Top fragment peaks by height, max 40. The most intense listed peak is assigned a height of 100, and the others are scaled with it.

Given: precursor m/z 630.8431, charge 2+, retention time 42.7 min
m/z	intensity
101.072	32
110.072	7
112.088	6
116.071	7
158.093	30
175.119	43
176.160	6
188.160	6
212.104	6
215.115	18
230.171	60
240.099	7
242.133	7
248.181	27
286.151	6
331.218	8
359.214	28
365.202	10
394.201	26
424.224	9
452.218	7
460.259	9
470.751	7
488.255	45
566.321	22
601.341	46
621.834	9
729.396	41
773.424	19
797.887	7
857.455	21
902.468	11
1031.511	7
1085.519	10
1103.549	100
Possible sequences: {"[TMT6plex]-EELQQTAGR": "99%"}
Calculated mass: 1259.6673 Da | Error: +3.5 ppm | Matched intensity: 61% | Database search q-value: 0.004 | Neutral mass: 1259.672 Da | Residues the ladder does not order: T6-G8
Peak identities:
101.072	32	Imm-Q
110.072	7	unknown
112.088	6	Imm-R-NH3
116.071	7	unknown
158.093	30	y1-NH3+
175.119	43	y1+
176.160	6	unknown
188.160	6	unknown
212.104	6	unknown
215.115	18	y2-NH3+
230.171	60	cleaved tag
240.099	7	unknown
242.133	7	unknown
248.181	27	unknown
286.151	6	y3-NH3+
331.218	8	a1+
359.214	28	b1+
365.202	10	unknown
394.201	26	unknown
424.224	9	unknown
452.218	7	unknown
460.259	9	a2+
470.751	7	unknown
488.255	45	b2+
566.321	22	unknown
601.341	46	b3+
621.834	9	parent-H2O++
729.396	41	b4+
773.424	19	y7+
797.887	7	unknown
857.455	21	b5+
902.468	11	y8+
1031.511	7	unknown
1085.519	10	unknown
1103.549	100	unknown

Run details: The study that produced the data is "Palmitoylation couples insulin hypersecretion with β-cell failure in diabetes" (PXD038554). The sample was taken from Mus musculus. Recorded for this sample: material: pancreatic islets; extract: acyl-RAC palmitoylated protein enrichment. Proteolytic enzyme: trypsin. Source instrument: Q Exactive HF.